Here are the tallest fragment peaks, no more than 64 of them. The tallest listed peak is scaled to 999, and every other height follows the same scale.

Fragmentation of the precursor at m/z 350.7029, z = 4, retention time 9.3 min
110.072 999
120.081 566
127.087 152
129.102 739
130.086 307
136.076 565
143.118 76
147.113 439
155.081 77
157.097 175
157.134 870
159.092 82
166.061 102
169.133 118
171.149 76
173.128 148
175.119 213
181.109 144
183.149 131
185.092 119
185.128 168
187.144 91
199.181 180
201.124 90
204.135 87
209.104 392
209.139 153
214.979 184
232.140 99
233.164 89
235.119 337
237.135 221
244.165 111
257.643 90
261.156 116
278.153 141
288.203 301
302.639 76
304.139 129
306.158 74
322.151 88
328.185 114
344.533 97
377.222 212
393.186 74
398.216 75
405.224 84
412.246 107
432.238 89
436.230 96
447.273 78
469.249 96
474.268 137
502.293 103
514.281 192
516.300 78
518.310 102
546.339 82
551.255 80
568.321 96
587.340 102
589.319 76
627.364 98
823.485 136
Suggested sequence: ALSPHAPVIHVMK [99%]
Precursor error: +1.4 ppm | Taxon: Brachypodium distachyon | Neutral mass: 1398.782 Da | Residues whose order the peaks leave open: A1-L2, S3-P4, H5-A6, P7-V8
Marked peaks: H immonium = 110.072 | y1-H2O = 129.102 | y1-NH3 = 130.086 | y1 = 147.113 | a2 = 157.134 | b2 = 185.128 | a3 = 244.165 | y4^2 = 257.643 | y2 = 278.153 | internal-SPH-H2O = 304.139 | internal-PHA = 306.158 | internal-SPH = 322.151 | y9^3 = 344.533 | y3 = 377.222 | internal-SPHA = 393.186 | internal-HAPV = 405.224 | y7^2 = 412.246 | internal-PVIH = 447.273 | y4 = 514.281 | y9^2 = 516.300 | internal-PVIHV = 546.339 | y5 = 627.364 | y7 = 823.485

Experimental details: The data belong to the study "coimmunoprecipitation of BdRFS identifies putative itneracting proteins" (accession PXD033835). Species: Brachypodium distachyon. Experimental condition: material: leaf; health: healthy; extract: co-immunoprecipitation eluate, in-gel trypsin digest. Digestion: trypsin. Spectra were acquired by HCD fragmentation; the instrument was Q Exactive HF.